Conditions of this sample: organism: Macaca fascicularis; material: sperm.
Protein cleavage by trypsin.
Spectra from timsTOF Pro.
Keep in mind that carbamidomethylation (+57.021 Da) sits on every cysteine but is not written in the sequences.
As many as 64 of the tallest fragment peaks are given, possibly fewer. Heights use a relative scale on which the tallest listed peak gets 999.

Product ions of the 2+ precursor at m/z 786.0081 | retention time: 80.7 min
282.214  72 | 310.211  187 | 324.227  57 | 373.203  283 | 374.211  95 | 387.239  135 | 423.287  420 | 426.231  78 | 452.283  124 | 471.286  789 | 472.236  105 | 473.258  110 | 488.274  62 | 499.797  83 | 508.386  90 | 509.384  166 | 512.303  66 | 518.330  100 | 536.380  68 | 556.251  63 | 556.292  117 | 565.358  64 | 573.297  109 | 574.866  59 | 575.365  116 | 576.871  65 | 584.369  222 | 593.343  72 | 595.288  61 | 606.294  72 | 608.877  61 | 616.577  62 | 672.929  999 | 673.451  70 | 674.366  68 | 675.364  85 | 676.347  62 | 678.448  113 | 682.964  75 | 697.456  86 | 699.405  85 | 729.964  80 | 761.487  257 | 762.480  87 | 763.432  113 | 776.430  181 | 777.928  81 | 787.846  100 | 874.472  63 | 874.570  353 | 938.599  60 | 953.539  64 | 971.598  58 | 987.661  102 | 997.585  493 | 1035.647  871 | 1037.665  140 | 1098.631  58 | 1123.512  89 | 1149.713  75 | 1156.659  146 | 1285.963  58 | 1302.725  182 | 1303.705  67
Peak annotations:
ion	m/z
y4	471.286
y5	584.369
y6	697.456
y8	938.599
y9	1035.647
y9(2+)	518.330
y10(2+)	574.866
y12(2+)	672.929
b3	324.227
b4	423.287
b5	536.380
b7	761.487
b8	874.570
b9	987.661
a5	508.386
internal LPV	310.211
internal LPQL	452.283
Proposed sequence: ILPVLPQLIIPIKN
Confidence in the match: 50%
Competing matches: ILPVIPQLIIPIKN (50%)
The I/L forms fit the peaks equally well.
Observed mass: 1570.002 Da